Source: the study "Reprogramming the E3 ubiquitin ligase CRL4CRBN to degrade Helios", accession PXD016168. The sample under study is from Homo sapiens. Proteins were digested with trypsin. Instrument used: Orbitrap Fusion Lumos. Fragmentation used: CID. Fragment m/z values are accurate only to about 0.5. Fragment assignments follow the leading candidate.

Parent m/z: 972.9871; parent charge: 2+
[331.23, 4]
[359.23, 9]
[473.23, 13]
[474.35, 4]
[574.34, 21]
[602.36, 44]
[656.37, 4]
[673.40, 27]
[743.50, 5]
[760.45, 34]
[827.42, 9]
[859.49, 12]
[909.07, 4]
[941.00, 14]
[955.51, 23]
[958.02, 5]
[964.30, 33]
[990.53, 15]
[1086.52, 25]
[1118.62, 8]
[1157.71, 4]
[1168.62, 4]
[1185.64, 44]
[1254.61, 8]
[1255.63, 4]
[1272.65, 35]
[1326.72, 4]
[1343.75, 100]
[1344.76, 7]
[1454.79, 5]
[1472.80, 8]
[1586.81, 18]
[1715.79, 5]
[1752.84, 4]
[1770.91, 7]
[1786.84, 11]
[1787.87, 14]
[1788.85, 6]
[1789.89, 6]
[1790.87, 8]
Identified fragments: 673.40 y6, 760.45 y7, 859.49 y8, 990.53 y9, 1118.62 y10, 1343.75 y12, 1472.80 y13, 1586.81 y14, 359.23 b1, 473.23 b2, 602.36 b3, 827.42 b5, 955.51 b6, 1086.52 b7, 1185.64 b8, 1272.65 b9, 1770.91 b14, 656.37 y6-NH3, 743.50 y7-NH3, 1326.72 y12-NH3, 1454.79 y13-H2O, 1168.62 b8-NH3, 1254.61 b9-H2O, 1752.84 b14-H2O, 331.23 a1, 574.34 a3, 1157.71 a8, 964.30 precursor-H2O²⁺, 474.35 b2+i, 1344.76 y12+i
Peptide: (tmt)-ENEPQQMVSPSNSLR 99%
Elemental formula: C77[13C]4H134N23[15N]O29S | Precursor error: +1.2 ppm | Share of listed intensity explained: 88% | Protein: Zinc finger protein 106 (ZNF106, Q9H2Y7) | Protein's organism: Homo sapiens | Residues the ladder does not order: P4-Q5, P10-L14